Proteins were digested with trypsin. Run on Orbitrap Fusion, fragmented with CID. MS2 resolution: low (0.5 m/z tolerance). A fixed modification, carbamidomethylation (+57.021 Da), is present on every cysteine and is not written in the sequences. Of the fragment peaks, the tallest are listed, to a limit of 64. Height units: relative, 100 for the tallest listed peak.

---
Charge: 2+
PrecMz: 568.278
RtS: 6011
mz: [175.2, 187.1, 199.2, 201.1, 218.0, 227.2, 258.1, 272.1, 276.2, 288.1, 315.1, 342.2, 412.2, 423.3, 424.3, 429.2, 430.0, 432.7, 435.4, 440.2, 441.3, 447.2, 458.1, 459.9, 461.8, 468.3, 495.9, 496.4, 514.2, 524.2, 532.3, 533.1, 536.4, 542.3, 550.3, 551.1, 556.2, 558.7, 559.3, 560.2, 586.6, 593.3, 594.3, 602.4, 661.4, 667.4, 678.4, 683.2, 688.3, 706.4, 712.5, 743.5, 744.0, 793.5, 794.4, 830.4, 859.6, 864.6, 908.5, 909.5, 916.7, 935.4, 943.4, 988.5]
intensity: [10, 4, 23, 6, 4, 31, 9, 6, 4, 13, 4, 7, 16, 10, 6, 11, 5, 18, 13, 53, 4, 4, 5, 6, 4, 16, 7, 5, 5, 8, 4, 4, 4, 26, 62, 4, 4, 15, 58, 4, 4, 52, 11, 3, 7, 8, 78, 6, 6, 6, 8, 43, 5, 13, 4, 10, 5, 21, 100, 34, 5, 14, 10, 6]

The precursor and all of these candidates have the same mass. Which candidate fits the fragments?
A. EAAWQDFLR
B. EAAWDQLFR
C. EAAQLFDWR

A: EAAWQDFLR. Matched ions (b and y): 13 for A, 10 for B and 7 for C.

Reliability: 0.99
Fragment annotation: 175.2 y1, 201.1 b2, 272.1 b3, 288.1 y2, 432.7 y6++, 435.4 y3, 440.2 b4-H2O, 441.3 b4-H2O isotope, 458.1 b4, 468.3 y7++, 532.3 y4-H2O, 550.3 y4, 551.1 y4 isotope, 559.3 parent-H2O++, 661.4 y5-NH3, 678.4 y5, 683.2 b6-H2O, 830.4 b7-H2O, 864.6 y6, 935.4 y7, 943.4 b8-H2O, 988.5 y8-H2O